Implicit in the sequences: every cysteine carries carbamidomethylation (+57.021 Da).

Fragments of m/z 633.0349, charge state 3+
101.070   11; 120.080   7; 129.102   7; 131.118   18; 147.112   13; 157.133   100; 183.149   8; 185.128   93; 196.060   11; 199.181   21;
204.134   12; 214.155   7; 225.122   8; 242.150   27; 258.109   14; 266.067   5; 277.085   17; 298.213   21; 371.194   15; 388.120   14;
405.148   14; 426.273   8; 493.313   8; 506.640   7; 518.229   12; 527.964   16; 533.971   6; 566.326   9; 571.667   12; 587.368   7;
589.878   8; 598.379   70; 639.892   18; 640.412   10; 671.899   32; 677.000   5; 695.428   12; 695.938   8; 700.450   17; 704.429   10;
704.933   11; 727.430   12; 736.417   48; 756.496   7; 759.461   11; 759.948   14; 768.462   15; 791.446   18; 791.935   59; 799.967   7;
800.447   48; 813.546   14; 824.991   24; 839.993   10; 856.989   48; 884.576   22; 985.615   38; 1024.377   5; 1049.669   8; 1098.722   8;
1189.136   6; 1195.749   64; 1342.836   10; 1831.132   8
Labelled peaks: 147.112 -> y1 +K, 204.134 -> y2 +G, 587.368 -> y5 +RNL, 700.450 -> y6 +L, 813.546 -> y7 +L, 884.576 -> y8 +A, 985.615 -> y9 +T, 493.313 -> y9++, 1195.749 -> y11 +PL, 598.379 -> y11++, 671.899 -> y12++ +M(ox), 736.417 -> y13++ +E, 800.447 -> y14++ +Q, 533.971 -> y14+++, 856.989 -> y15++ +L, 571.667 -> y15+++, 185.128 -> b2 +AL, 298.213 -> b3 +L, 426.273 -> b4 +Q, 129.102 -> y1-H2O, 589.878 -> y11-NH3++, 791.446 -> y14-H2O++, 791.935 -> y14-NH3++, 824.991 -> y15-CH4SO++, 157.133 -> a2, 214.155 -> internal LQ-CO, 242.150 -> internal LQ, 258.109 -> internal QE, 277.085 -> internal EM(ox), 371.194 -> internal LQE, 518.229 -> internal LQEM(ox), 101.070 -> immonium Q
Call: ALLQEM(ox)PLTALLRNLGK
P(correct): 99%
Modifications: oxidation on M6
Theoretical neutral mass: 1896.0867 Da
Precursor mass error: -2.0 ppm
Observed mass: 1896.083 Da

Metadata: The origin of the sample is Homo sapiens. Proteins were subjected to digestion with trypsin. Fragmentation type: HCD.